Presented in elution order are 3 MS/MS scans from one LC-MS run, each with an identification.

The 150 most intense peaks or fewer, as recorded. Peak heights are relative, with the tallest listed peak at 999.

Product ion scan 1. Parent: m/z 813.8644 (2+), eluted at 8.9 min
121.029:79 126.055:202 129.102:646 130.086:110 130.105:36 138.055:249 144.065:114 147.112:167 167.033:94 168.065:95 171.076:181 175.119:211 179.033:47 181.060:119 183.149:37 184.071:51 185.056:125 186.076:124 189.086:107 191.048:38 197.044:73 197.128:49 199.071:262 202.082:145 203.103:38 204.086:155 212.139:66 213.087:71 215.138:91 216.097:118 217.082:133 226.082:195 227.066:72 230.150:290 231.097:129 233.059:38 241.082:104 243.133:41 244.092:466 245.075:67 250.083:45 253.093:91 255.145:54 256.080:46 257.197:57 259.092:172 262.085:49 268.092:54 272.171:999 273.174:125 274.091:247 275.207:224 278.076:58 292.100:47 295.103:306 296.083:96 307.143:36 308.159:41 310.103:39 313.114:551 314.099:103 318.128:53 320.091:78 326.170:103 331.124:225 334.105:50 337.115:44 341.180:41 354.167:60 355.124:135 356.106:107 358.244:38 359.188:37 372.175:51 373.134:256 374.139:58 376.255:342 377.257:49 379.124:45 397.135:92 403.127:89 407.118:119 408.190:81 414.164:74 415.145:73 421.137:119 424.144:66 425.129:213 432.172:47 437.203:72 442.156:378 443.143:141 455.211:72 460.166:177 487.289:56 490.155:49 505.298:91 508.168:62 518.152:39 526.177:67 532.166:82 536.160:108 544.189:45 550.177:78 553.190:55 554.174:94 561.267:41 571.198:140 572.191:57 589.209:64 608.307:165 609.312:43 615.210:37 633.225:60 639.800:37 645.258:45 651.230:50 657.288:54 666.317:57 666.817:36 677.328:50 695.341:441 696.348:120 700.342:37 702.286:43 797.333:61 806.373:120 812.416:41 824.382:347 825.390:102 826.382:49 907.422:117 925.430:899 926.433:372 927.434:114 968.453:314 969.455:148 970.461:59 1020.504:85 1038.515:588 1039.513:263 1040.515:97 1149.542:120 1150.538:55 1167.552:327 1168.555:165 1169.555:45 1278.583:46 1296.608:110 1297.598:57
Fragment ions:
  147.112 y1
  275.207 y2
  376.255 y3
  505.298 y4
  608.307 y5
  695.341 y6
  824.382 y7
  925.430 y8
  1038.515 y9
  1167.552 y10
  1296.608 y11
  217.082 b2
  331.124 b3
  460.166 b4
  589.209 b5
  702.286 b6
  129.102 y1-H2O
  130.086 y1-NH3
  257.197 y2-H2O
  358.244 y3-H2O
  487.289 y4-H2O
  677.328 y6-H2O
  806.373 y7-H2O
  907.422 y8-H2O
  1020.504 y9-H2O
  1149.542 y10-H2O
  1278.583 y11-H2O
  639.800 y11-H2O(2+)
  199.071 b2-H2O
  313.114 b3-H2O
  314.099 b3-NH3
  442.156 b4-H2O
  443.143 b4-NH3
  571.198 b5-H2O
  189.086 a2
  432.172 a4
  184.071 internal SN-H2O
  191.048 internal SC
  197.128 internal LT-H2O
  202.082 internal SN
  203.103 internal TE-CO
  212.139 internal TK-H2O
  213.087 internal TE-H2O
  215.138 internal LT
  216.097 internal NE-CO
  226.082 internal NE-H2O
  230.150 internal TK
  231.097 internal TE
  233.059 internal CE
  241.082 internal EE-H2O
  243.133 internal EL
  244.092 internal NE
  259.092 internal EE
  318.128 internal TES
  320.091 internal ESC
  334.105 internal CET
  354.167 internal EEL-H2O
  355.124 internal NEE-H2O
  372.175 internal EEL
  373.134 internal NEE
  421.137 internal TESC
  130.105 y1-H2O 13C
  374.139 internal NEE 13C
  377.257 y3 13C
  609.312 y5 13C
  696.348 y6 13C
  825.390 y7 13C
  926.433 y8 13C
  927.434 y8 13C2
  1039.513 y9 13C
  1040.515 y9 13C2
  1150.538 y10-H2O 13C
  1168.555 y10 13C
  1169.555 y10 13C2
Candidates, best first:
- ESNEELTESCETKK [99%]
Elemental formula: C64H107N17O30S; Monoisotopic mass: 1625.7090 Da

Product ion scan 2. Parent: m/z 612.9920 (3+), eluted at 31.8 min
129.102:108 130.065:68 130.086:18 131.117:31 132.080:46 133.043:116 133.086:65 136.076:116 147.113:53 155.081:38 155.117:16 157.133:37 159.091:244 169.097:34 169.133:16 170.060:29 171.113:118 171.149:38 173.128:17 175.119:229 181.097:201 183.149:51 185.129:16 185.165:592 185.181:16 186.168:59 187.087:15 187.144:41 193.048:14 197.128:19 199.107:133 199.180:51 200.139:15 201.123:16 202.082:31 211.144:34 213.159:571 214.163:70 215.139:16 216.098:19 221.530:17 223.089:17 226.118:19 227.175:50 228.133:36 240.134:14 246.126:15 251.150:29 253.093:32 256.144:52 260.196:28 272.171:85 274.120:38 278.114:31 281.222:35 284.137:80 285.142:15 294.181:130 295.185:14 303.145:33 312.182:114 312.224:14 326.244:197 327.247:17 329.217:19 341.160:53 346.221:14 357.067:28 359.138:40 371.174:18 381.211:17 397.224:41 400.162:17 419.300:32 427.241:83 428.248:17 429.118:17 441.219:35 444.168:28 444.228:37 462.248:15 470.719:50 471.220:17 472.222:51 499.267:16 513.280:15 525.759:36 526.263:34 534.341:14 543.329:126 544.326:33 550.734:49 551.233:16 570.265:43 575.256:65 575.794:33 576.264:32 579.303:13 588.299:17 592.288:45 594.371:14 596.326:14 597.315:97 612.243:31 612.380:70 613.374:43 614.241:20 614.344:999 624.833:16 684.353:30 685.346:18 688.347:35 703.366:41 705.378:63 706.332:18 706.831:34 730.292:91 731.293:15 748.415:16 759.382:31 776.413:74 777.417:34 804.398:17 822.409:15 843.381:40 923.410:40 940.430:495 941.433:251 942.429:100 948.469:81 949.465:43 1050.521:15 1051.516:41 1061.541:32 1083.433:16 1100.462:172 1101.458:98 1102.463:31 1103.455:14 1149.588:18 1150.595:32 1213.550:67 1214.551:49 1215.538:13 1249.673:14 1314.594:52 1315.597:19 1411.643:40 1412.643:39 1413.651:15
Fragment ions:
  147.113 y1
  260.196 y2
  543.329 y4
  272.171 y4(2+)
  703.366 y5
  804.398 y6
  948.469 y8
  1061.541 y9
  592.288 b4
  705.378 b5
  776.413 b6
  129.102 y1-H2O
  130.086 y1-NH3
  575.256 b4-NH3
  688.347 b5-NH3
  759.382 b6-NH3
  748.415 a6
  133.043 C(cam) immonium
  136.076 Y immonium
  159.091 W immonium
  576.264 b4-NH3 13C
  777.417 b6 13C
  949.465 y8 13C
Candidates, best first:
- KWYNLAIGSTC[Carbamidomethyl]PWLK [95%]
Elemental formula: C87H129N21O21S; Monoisotopic mass: 1835.9393 Da

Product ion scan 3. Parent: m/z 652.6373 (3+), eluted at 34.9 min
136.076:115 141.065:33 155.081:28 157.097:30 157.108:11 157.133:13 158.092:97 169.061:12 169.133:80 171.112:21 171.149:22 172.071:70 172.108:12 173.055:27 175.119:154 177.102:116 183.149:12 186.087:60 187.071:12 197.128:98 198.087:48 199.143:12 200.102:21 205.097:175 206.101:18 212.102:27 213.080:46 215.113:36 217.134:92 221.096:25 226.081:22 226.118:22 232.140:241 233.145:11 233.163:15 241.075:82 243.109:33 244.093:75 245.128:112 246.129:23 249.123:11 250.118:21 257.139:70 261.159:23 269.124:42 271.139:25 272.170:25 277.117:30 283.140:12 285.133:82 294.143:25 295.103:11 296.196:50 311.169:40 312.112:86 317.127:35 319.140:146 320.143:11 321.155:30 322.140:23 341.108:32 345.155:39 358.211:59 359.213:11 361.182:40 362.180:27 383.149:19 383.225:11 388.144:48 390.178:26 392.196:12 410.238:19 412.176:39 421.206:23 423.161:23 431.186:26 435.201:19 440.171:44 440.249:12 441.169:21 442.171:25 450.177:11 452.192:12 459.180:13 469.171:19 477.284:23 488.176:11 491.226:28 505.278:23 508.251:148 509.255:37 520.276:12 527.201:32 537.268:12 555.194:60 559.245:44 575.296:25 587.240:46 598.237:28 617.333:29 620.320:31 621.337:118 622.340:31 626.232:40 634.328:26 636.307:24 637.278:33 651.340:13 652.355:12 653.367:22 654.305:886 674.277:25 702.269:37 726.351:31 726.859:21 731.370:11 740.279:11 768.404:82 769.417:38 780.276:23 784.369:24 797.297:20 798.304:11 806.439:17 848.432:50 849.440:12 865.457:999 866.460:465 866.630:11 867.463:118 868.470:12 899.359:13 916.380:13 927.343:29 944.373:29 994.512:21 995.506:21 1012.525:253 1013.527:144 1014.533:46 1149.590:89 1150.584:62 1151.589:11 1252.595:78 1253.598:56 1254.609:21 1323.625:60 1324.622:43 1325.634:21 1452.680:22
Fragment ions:
  175.119 y1
  232.140 y2
  361.182 y3
  508.251 y4
  621.337 y5
  311.169 y5(2+)
  768.404 y6
  865.457 y7
  1012.525 y8
  1149.590 y9
  575.296 y9(2+)
  1252.595 y10
  1323.625 y11
  726.351 y13(2+)
  205.097 b2
  319.140 b3
  390.178 b4
  944.373 b10
  157.108 y1-H2O
  158.092 y1-NH3
  215.113 y2-NH3
  491.226 y4-NH3
  848.432 y7-NH3
  994.512 y8-H2O
  995.506 y8-NH3
  488.176 b5-NH3
  927.343 b10-NH3
  177.102 a2
  362.180 a4
  172.071 internal GN
  173.055 internal DG
  186.087 internal NA
  187.071 internal AD
  200.102 internal GAA
  213.080 internal CH-CO
  217.134 internal FP-CO
  233.163 internal FI-CO
  241.075 internal CH
  243.109 internal GNA
  244.093 internal ADG
  245.128 internal FP
  249.123 internal FE-CO
  257.139 internal HF-CO
  261.159 internal FI
  277.117 internal FE
  285.133 internal HF
  312.112 internal ACH
  358.211 internal PFI
  383.149 internal AACH
  388.144 internal CHF
  392.196 internal FPF
  459.180 internal ACHF
  505.278 internal FPFI
  537.268 internal FIFE
  634.328 internal PFIFE
  206.101 b2 13C
  233.145 y2 13C
  246.129 internal FP 13C
  320.143 b3 13C
  359.213 internal PFI 13C
  509.255 y4 13C
  622.340 y5 13C
  726.859 y13(2+) 13C
  849.440 y7-NH3 13C
  866.460 y7 13C
  867.463 y7 13C2
  868.470 y7 13C3
  1013.527 y8 13C
  1014.533 y8 13C2
  1150.584 y9 13C
  1151.589 y9 13C2
  1253.598 y10 13C
  1254.609 y10 13C2
  1324.622 y11 13C
  1325.634 y11 13C2
Candidates, best first:
- FGNADGAACHFPFIFEGR [99%]
Elemental formula: C90H122N24O24S; Monoisotopic mass: 1954.8785 Da

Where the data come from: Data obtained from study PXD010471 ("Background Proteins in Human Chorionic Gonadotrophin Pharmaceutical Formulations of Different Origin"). Origin (species): Homo sapiens. The study surveys proteins other than human chorionic gonadotrophin in commercial hCG pharmaceutical formulations. Several batches of urine-derived products and one recombinant product were digested and analysed by shotgun proteomics to identify contaminating urinary proteins. The peptides result from digestion with trypsin. The peptide ions were fragmented by HCD; the mass spectrometer was Q Exactive.